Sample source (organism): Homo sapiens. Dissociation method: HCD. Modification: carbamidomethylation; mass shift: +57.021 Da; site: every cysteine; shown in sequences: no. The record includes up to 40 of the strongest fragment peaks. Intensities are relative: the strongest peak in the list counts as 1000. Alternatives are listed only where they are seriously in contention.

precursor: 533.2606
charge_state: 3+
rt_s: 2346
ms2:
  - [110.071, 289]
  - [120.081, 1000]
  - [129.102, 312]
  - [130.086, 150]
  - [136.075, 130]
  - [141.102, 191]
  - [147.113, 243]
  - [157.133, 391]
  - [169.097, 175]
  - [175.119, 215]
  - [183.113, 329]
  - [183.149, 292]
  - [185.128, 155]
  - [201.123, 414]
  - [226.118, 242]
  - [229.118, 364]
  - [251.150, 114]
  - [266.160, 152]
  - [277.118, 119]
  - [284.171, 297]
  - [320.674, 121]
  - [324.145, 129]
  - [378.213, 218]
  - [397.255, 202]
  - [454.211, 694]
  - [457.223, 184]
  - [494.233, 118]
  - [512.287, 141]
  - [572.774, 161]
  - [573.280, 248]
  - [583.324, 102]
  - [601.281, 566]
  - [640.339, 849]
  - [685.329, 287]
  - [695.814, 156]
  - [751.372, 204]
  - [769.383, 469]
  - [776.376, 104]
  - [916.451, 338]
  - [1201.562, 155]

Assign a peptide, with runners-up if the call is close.
LDPAGPMFEGADIHK [99%]

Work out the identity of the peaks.
y1 = 147.113 | y2 = 284.171 | y3 = 397.255 | y4 = 512.287 | y5 = 583.324 | y6 = 640.339 | y6²⁺ = 320.674 | y7 = 769.383 | y8 = 916.451 | y10²⁺ = 572.774 | y11 = 1201.562 | y11²⁺ = 601.281 | y13²⁺ = 685.329 | y13³⁺ = 457.223 | b2 = 229.118 | y1-H2O = 129.102 | y1-NH3 = 130.086 | y2-H2O = 266.160 | y7-H2O = 751.372 | a2 = 201.123 | int(PA-CO) = 141.102 | int(PA) = 169.097 | int(PAG) = 226.118 | int(IH) = 251.150 | int(FE) = 277.118 | int(PAGPM) = 454.211 | H immonium = 110.071 | F immonium = 120.081